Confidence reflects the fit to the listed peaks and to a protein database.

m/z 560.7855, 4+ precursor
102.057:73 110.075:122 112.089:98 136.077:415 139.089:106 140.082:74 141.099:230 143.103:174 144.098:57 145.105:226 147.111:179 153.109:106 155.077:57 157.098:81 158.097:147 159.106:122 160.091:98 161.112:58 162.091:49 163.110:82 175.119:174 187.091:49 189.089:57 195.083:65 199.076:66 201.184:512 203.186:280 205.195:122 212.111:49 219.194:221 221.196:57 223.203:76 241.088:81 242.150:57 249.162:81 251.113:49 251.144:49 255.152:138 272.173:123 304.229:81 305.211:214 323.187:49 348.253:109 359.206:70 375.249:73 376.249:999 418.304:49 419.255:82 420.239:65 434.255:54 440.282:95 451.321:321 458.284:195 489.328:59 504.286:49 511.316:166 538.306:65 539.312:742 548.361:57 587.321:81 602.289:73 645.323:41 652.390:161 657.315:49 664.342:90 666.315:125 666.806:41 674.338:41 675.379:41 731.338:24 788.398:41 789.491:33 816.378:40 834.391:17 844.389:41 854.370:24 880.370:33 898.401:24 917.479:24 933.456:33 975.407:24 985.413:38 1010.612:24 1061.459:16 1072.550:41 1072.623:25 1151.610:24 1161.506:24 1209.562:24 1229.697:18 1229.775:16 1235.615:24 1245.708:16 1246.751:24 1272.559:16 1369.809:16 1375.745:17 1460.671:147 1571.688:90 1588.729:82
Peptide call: [+304.2054]-AYLQEEERENSEVSPR (very high)
Modified residues: an iTRAQ 8-plex tag on the N-terminus
Theoretical neutral mass: 2239.1024 Da
Error: +4.7 ppm
Explained intensity: 38%
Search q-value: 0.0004
Protein's organism: Homo sapiens
Residues whose order the peaks leave open: E6-E9, E12-V13
Assignments:
112.089: immonium R-NH3
136.077: immonium Y
175.119: y1
272.173: y2
305.211: cleaved tag
348.253: a1
359.206: y3
376.249: b1
511.316: a2
539.312: b2
587.321: y5
652.390: b3
657.315: y6-NH3
666.315: y11++
674.338: y6
788.398: y7
1460.671: y12
1571.688: y13-NH3
1588.729: y13

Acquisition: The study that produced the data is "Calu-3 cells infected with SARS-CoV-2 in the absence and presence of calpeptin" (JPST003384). Taxonomy: Homo sapiens. Sample details: strain: Calu-3; material: cells. The proteins had been digested by trypsin. Recorded on TripleTOF 5600.